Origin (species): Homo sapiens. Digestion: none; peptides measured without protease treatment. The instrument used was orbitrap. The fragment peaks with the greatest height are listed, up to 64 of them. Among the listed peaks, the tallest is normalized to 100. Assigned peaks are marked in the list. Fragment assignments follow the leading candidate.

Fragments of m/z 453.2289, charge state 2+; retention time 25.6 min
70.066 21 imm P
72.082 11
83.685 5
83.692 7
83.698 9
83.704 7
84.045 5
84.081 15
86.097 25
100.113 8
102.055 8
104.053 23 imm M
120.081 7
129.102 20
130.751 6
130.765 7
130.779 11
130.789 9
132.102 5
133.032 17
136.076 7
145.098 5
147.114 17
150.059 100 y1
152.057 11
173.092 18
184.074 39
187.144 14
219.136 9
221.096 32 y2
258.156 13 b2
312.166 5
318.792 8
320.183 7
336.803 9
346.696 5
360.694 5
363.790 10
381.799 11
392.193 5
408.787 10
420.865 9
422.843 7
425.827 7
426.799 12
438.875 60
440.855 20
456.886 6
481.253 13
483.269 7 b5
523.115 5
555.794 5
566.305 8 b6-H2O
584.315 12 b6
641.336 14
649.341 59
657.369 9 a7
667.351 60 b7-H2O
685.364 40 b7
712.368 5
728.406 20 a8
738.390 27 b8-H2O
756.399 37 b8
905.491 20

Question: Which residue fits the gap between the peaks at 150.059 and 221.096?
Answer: The observed gap, 71.037, agrees with the residue mass of alanine (A), 71.037.

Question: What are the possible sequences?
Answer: TRPAGTTAM, 0.99

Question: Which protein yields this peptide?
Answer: SLAIN motif-containing protein 2 (SLAIN2, Q9P270), residues 524 to 532.

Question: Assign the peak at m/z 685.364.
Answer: m/z 685.364 is identified as b7, representing the first 7 residues (TRPAGTT), charge 1+.

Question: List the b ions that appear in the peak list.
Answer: b2, b5, b6, b7 and b8.